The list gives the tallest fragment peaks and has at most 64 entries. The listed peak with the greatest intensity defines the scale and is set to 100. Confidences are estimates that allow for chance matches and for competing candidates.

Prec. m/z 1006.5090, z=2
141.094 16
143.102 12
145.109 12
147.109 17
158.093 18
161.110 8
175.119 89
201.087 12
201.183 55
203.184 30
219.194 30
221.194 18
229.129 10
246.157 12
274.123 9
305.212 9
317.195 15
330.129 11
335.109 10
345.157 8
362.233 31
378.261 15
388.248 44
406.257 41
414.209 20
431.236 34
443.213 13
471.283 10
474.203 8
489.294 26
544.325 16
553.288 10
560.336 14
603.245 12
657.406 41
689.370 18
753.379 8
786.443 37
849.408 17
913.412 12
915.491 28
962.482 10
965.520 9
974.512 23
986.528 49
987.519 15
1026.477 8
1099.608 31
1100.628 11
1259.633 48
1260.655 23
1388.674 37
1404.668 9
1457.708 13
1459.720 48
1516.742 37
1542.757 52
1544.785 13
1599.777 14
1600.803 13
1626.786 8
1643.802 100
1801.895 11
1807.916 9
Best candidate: [iTRAQ8plex]-TM[Oxidation]AEC[Carbamidomethyl]LAEELINAAR 0.99
Modified residues: an iTRAQ 8-plex tag on the N-terminus, oxidation on M2 and carbamidomethylation on C5; Calculated monoisotopic mass: 2011.0021 Da; Precursor error: +0.7 ppm; Matched intensity: 57%; From protein: Small ribosomal subunit protein uS7 domain-containing protein (PHATRDRAFT_29097, B7G544); Location: 189-203; Precursor neutral mass: 2011.003 Da; Residues whose order the peaks leave open: none
Peak labels: y1 = 175.12, y14-CH4SO = 1542.76, y9 = 986.53, y11 = 1259.63, y13 = 1459.72, y6 = 657.41, b1 = 406.26, y12 = 1388.67, y7 = 786.44, y4 = 431.24, y10 = 1099.61, y8 = 915.49, b2-CH4SO = 489.29, precursor-CH4SO++ = 974.51, y4-NH3 = 414.21, y1-NH3 = 158.09, b5-CH4SO = 849.41, y5 = 544.33, y3 = 317.20, a1 = 378.26, b3-CH4SO = 560.34, LAEE internal = 443.21, AE internal = 201.09, y2 = 246.16, b5 = 913.41, AEE internal = 330.13, b2 = 553.29, y2-NH3 = 229.13, cleaved tag = 305.21, C[Carbamidomethyl]L internal = 274.12, AEC[Carbamidomethyl]L internal = 474.20, C[Carbamidomethyl]LA internal = 345.16, b6 = 1026.48, b4 = 753.38

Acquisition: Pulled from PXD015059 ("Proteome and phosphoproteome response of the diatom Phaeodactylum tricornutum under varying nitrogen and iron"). The analysed material came from Phaeodactylum tricornutum. Conditions of this sample: material: cells. Protein digestion was performed with trypsin. Instrument = LTQ Orbitrap Velos.